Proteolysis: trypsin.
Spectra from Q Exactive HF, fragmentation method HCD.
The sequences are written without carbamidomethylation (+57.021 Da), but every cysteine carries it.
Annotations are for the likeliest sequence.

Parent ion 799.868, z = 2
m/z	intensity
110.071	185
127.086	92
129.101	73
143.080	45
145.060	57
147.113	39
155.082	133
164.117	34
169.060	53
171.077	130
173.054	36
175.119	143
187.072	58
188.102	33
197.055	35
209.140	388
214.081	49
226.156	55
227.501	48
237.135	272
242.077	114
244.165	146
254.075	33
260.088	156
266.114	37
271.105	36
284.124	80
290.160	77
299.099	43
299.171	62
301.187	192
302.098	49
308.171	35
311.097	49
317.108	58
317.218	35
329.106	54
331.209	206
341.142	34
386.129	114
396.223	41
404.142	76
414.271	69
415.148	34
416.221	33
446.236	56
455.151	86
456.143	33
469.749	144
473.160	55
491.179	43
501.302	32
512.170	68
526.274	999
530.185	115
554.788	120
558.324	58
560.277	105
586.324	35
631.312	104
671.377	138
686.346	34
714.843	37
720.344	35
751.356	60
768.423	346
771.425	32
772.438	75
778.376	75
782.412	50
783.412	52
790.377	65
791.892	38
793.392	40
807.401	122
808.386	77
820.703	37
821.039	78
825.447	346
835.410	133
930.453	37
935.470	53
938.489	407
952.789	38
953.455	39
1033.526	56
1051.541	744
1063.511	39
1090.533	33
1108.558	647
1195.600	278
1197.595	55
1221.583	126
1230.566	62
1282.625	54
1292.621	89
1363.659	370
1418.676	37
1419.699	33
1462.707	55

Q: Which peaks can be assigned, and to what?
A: {"y1": 147.113, "y2": 244.165, "y3": 301.187, "y4": 414.271, "y5": 501.302, "y6": 558.324, "y7": 671.377, "y8": 768.423, "y9": 825.447, "y10": 938.489, "y10^2": 469.749, "y11": 1051.541, "y11^2": 526.274, "y12": 1108.558, "y12^2": 554.788, "y13": 1195.600, "y14": 1282.625, "b2": 145.060, "b3": 260.088, "b4": 317.108, "b5": 404.142, "b6": 491.179, "y1-18": 129.101, "y2-18": 226.156, "y11-18": 1033.526, "b3-18": 242.077, "b4-18": 299.099, "b5-18": 386.129, "b6-18": 473.160, "b7-18": 530.185, "internal GP-28": 127.086, "internal GP[+15.9949]-28": 143.080, "internal GP": 155.082, "internal GP[+15.9949]": 171.077, "internal DG": 173.054, "internal GP[+15.9949]P[+15.9949]": 284.124}

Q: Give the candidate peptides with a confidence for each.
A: {"GSDGSSGP[+15.9949]P[+15.9949]GPP[+15.9949]GSIGPK": "probable"}

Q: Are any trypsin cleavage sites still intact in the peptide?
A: The peptide contains none.